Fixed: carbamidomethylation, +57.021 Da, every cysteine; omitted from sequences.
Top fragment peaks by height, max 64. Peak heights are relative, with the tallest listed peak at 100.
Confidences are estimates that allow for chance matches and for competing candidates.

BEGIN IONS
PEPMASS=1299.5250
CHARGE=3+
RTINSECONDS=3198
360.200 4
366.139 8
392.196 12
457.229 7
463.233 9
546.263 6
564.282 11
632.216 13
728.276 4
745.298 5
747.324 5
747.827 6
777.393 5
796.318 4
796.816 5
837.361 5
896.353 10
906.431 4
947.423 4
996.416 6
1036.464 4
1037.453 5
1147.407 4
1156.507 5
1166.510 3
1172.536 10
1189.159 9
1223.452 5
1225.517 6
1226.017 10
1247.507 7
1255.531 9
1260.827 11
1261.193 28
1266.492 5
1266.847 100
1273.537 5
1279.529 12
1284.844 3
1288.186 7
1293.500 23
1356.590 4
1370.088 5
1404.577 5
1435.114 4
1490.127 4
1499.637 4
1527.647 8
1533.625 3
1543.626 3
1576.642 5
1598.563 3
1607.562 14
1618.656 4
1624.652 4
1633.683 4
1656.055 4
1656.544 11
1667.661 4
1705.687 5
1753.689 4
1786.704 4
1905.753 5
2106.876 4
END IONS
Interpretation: DTDGNEIGEETKDEQEDTVAEHS[Phospho]DHEENVTAMGGK (prob. 99%)
Modifications: phosphorylation on S23; Chemical formula: C151H235N44O73PS; Backbone bonds with an ion: 14 of 34; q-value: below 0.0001; Observed mass: 3895.553 Da; Order taken from the database: D1-D3, G4-E6, G8-D13, Q15-D17, T18-V19, A20-E21, H22-D24, H25-E26, N28-V29, M32-K35
Peak labels:
y4	392.20
y5	463.23
y6-H2O	546.26
y6	564.28
b6	632.22
b7-NH3	728.28
b7	745.30
y14-H3PO4++	747.32
y14-H3PO4++ iso1	747.83
y8	777.39
y14++	796.32
y14++ iso1	796.82
y16++	896.35
y9	906.43
y18-H3PO4++	947.42
y18++	996.42
y11	1172.54
y32+++	1189.16
y23-H3PO4++	1255.53
y13-H3PO4	1356.59
y25-H3PO4++	1370.09
b13	1404.58
y28-H3PO4++	1527.65
b14	1533.63
y28++	1576.64
y29-NH3++	1624.65
b17	1905.75

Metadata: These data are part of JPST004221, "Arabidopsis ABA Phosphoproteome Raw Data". Sampled organism(s): Arabidopsis thaliana. Enzyme used for proteolysis: trypsin. Setup: Q Exactive, HCD.